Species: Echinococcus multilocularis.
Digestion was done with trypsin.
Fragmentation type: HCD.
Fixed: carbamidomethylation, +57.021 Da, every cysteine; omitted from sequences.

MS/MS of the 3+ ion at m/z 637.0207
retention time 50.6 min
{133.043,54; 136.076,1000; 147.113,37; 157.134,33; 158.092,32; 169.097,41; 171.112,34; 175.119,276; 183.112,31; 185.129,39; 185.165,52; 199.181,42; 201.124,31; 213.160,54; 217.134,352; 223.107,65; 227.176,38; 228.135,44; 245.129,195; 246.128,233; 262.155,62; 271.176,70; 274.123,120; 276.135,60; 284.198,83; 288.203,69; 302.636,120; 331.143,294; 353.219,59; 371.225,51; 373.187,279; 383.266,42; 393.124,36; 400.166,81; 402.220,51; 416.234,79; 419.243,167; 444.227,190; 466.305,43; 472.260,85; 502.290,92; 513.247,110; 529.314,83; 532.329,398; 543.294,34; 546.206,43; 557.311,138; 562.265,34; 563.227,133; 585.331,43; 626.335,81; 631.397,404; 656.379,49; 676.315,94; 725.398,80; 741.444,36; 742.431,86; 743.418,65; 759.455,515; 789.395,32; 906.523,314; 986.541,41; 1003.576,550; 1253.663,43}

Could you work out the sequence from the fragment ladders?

Charge 3+ and m/z 637.0207 put the neutral mass of the precursor at 1908.040 Da.

The y ions, taken from the C-terminus, build up from water plus a proton (19.018):
y1 175.119: +156.101 = R
y2 288.203: +113.084 = L/I
y3 419.243: +131.040 = M
y4 532.329: +113.086 = L/I
y5 631.397: +99.068 = V
y6 759.455: +128.058 = Q
y7 906.523: +147.068 = F
y8 1003.576: +97.053 = P
y10 1253.663: +250.087 = maybe S + Y; order not shown
Final y -> MH+: 655.38 = residues not identified by this step

b ladder (N-terminus first), start = proton (1.007):
b2 274.123: +273.116 = maybe C(+57.02) + L/I, or S + W; order not shown
b3 331.143: +57.020 = G
b4 444.227: +113.084 = L/I
b5 557.311: +113.084 = L/I
b6 656.379: +99.068 = V
b7 743.418: +87.039 = S

From b 743.418, y 1003.576 and the neutral mass: 163.06 = Y

Putting the steps together: [gap 273.116]GLLVSYPFQVLMLR. This is not a full sequence. Leu and Ile weigh the same, so both are written L.

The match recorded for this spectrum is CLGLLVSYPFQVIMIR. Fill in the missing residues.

The gap of 273.116 is C[+57.0215]L, calculated 273.115.
The peptide's calculated mass is 1908.037 Da.

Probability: 0.99
Identified fragments:
- 136.076: immonium Y
- 1003.576: y8
- 759.455: y6
- 631.397: y5
- 532.329: y4
- 217.134: int. PF-28
- 906.523: y7
- 331.143: b3
- 373.187: int. PFQ
- 175.119: y1
- 246.128: a2
- 245.129: int. PF
- 444.227: b4
- 419.243: y3
- 557.311: b5
- 274.123: b2
- 502.290: y8^2+
- 742.431: y6-17
- 472.260: int. QVIM
- 529.314: a5
- 284.198: int. LGL
- 725.398: b7-18
- 416.234: a4
- 271.176: y2-17
- 288.203: y2
- 743.418: b7
- 276.135: int. FQ
- 133.043: a1
- 213.160: int. LV
- 185.165: int. LV-28
- 402.220: y3-17
- 656.379: b6
- 228.135: int. QV
- 1253.663: y10
- 383.266: int. GLLV
- 199.181: int. LL-28
- 986.541: y8-17
- 227.176: int. LL
- 171.112: int. LG
- 158.092: y1-17